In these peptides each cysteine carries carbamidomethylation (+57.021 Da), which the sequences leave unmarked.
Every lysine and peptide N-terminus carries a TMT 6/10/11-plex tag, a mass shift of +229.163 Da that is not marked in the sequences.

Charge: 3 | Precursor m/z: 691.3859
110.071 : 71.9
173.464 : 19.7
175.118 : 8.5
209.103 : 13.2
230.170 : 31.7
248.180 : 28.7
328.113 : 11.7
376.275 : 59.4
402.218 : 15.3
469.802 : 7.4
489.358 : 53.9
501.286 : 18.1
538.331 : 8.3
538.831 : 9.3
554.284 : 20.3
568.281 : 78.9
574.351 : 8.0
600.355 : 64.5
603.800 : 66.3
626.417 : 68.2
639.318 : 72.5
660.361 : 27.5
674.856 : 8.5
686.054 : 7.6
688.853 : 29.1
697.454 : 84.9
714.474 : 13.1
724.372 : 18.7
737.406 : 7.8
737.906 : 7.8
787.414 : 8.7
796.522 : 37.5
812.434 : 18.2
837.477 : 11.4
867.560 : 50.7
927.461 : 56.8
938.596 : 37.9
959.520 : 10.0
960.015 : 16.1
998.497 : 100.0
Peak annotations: 376.28 y1 | 489.36 y2 | 626.42 y3 | 697.45 y4 | 796.52 y5 | 867.56 y6 | 938.60 y7 | 469.80 y7(2+) | 538.33 y8(2+) | 402.22 b2 | 501.29 b3 | 600.36 b4 | 209.10 internal-AH | 110.07 imm H | 230.17 intact tag | 538.83 y8(2+) M+1
Candidate: GDVVPNDAHAAVAHLK
Assignment confidence: 0.90
Mods: only the fixed ones
Monoisotopic mass: 2071.1580 Da
Explained intensity: 49%
Bonds covered: 11 of 15
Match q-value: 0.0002
Protein match: Tubulin alpha chain (CTHT_0015250, G0S1Y1)
Measured neutral mass: 2071.136 Da

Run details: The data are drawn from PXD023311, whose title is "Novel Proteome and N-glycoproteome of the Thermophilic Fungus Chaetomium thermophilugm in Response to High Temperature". This one is from Thermochaetoides thermophila. Conditions of this sample: strain: CGMCC 3.17990; material: mycelium; medium: CCM medium; time: 3 days growth; temperature: 30, 50 and 55 °C mixed in one TMT set; fraction: 14. The peptides come from proteins digested with trypsin. How were the spectra acquired? On Q Exactive Plus, using HCD.